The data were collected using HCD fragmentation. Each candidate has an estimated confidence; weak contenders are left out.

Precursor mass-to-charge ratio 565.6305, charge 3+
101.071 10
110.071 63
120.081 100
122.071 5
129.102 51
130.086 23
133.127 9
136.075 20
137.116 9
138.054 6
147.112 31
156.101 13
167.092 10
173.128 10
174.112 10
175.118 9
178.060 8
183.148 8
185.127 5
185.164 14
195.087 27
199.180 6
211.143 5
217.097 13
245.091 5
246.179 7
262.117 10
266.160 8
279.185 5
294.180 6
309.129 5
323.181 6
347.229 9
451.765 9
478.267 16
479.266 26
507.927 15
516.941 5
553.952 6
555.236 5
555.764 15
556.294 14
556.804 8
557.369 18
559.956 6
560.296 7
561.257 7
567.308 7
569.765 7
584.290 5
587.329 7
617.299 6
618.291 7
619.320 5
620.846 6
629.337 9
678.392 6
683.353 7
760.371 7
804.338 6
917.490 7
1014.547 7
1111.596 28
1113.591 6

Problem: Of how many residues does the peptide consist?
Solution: Residues: 16.

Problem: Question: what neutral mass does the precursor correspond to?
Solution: The calculation (m/z − 1.00728) × 3 returns 1693.870 Da.

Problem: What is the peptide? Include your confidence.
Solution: FNGHKPPGSSEPITVK, almost certain

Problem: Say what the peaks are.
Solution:
147.112 → y1
246.179 → y2
347.229 → y3
557.369 → y5
279.185 → y5(2+)
917.490 → y9
1014.547 → y10
1111.596 → y11
262.117 → b2
584.290 → b5
569.765 → b11(2+)
618.291 → b12(2+)
129.102 → y1-H2O
130.086 → y1-NH3
245.091 → b2-NH3
561.257 → b11-NH3(2+)
556.294 → a5
559.956 → precursor-NH3(3+)
167.092 → internal-GH-CO
183.148 → internal-PI-CO
195.087 → internal-GH
211.143 → internal-PI
266.160 → internal-HK
309.129 → internal-NGH
323.181 → internal-GHK
555.236 → internal-PPGSSE
110.071 → H immonium
120.081 → F immonium
560.296 → precursor-NH3(3+) M+1

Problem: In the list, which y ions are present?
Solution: y1, y2, y3, y5, y9, y10 and y11.

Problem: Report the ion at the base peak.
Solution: At m/z 120.081: F immonium, corresponding to the immonium ion of phenylalanine.

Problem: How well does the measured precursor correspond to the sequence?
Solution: theoretical_mz=565.6335; error=-5.4 ppm.

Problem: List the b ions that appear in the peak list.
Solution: b2, b5, b11 and b12.